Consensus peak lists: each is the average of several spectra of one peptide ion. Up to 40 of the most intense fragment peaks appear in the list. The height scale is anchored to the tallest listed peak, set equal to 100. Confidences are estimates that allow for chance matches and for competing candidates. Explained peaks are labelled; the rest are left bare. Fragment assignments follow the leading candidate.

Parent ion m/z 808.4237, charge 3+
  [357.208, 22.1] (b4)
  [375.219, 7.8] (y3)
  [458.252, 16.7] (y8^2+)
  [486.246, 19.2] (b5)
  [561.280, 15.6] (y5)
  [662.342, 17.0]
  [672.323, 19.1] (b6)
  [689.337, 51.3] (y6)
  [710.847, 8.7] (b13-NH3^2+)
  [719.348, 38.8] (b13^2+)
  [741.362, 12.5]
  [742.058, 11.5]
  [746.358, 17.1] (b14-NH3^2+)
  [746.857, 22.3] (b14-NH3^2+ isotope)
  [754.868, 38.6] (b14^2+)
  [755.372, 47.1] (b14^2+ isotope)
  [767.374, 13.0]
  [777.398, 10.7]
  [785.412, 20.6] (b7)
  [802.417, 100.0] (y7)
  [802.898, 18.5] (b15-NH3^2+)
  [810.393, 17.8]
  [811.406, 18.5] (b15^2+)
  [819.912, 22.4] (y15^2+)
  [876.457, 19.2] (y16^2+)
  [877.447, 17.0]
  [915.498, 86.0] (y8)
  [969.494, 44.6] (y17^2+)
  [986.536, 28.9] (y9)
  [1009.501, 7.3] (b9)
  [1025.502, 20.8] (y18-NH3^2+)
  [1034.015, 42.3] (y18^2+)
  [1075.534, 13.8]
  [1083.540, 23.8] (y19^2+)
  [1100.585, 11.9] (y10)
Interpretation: GSLVEWISHLSNNALLQDAIDK
Est. probability: 99%
Modifications: none
Calculated mass: 2422.2492 Da
Order not fixed by the main ion series: G1-L3, S8-H9, L10-N12, D18-A19, I20-K22

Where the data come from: The sample was sourced from Zea mays. Which fragmentation method? CID.